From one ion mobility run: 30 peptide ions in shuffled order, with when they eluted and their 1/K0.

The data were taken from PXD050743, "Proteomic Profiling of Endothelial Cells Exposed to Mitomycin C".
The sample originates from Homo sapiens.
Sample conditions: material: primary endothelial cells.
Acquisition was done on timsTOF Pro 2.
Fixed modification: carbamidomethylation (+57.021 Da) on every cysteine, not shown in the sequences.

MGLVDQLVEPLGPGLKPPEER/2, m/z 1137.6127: 53.1 min, 1/K0 1.257
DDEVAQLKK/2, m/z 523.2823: 9.8 min, 1/K0 0.840
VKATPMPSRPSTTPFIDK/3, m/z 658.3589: 21.7 min, 1/K0 0.871
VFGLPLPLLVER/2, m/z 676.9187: 62.3 min, 1/K0 0.956
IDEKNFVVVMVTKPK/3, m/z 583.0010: 33.8 min, 1/K0 0.889
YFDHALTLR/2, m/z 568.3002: 24.9 min, 1/K0 0.897
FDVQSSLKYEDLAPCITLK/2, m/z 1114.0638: 50.6 min, 1/K0 1.259
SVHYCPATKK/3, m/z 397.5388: 6.0 min, 1/K0 0.671
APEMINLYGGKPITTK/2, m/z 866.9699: 31.2 min, 1/K0 1.134
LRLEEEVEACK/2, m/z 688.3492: 17.6 min, 1/K0 0.966
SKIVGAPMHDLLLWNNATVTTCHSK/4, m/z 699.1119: 40.7 min, 1/K0 0.915
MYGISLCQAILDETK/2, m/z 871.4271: 52.4 min, 1/K0 1.086
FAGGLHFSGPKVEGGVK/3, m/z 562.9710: 24.5 min, 1/K0 0.879
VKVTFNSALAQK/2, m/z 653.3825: 20.2 min, 1/K0 0.963
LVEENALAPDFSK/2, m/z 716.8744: 30.8 min, 1/K0 0.985
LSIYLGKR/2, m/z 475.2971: 16.7 min, 1/K0 0.832
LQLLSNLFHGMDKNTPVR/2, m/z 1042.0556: 48.8 min, 1/K0 1.249
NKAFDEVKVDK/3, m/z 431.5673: 10.7 min, 1/K0 0.737
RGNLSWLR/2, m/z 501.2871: 20.1 min, 1/K0 0.851
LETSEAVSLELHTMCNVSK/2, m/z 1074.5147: 37.2 min, 1/K0 1.281
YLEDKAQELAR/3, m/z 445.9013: 14.7 min, 1/K0 0.763
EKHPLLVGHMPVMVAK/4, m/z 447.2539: 26.7 min, 1/K0 0.844
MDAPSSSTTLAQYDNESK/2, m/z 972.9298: 20.2 min, 1/K0 1.105
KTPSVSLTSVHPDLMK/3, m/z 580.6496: 28.6 min, 1/K0 0.902
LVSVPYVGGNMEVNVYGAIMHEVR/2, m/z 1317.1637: 58.5 min, 1/K0 1.287
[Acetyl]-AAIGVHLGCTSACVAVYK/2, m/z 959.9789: 42.7 min, 1/K0 1.184
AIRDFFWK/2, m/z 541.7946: 35.0 min, 1/K0 0.869
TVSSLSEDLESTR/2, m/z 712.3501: 23.2 min, 1/K0 0.970
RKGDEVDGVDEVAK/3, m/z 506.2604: 9.6 min, 1/K0 0.827
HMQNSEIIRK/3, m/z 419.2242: 7.3 min, 1/K0 0.715